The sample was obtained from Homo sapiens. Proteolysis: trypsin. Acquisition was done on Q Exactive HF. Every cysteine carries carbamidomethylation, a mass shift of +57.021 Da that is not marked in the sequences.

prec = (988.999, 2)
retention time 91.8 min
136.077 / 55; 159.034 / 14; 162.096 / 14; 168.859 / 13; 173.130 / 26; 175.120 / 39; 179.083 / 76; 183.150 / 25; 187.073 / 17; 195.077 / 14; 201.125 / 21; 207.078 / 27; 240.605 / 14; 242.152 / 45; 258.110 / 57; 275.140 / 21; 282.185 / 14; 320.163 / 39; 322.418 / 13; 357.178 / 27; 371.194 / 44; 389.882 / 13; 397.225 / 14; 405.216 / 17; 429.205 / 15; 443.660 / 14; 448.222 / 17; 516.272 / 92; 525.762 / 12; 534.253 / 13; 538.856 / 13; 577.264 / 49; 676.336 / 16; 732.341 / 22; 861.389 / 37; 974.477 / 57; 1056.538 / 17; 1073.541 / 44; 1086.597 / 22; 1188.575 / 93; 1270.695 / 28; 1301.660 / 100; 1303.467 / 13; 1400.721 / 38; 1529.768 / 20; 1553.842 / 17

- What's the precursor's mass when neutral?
  It is 1975.983 Da, since (m/z − 1.00728) × 2 gives that value.

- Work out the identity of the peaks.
  136.08 [immonium Y], 175.12 [y1], 179.08 [a1], 207.08 [b1], 242.15 [int LQ], 258.11 [int QE], 320.16 [b2], 357.18 [int QEV], 371.19 [int LQE], 448.22 [b3], 516.27 [y4], 577.26 [b4], 676.34 [b5], 732.34 [y6], 861.39 [y7], 974.48 [y8], 1073.54 [y9], 1188.58 [y10], 1301.66 [y11], 1400.72 [y12], 1529.77 [y13]

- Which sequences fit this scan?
  [+43.0058]-YLQEVIDVLETDGHFR [0.90]

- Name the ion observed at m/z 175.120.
  m/z 175.120 is due to y1, that is, the last residue (R), charge 1+.

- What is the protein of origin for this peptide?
  Nucleobindin-1 (NUCB1, Q02818), residues 54 to 69.

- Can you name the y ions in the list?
  y1, y4, y6, y7, y8, y9, y10, y11, y12 and y13.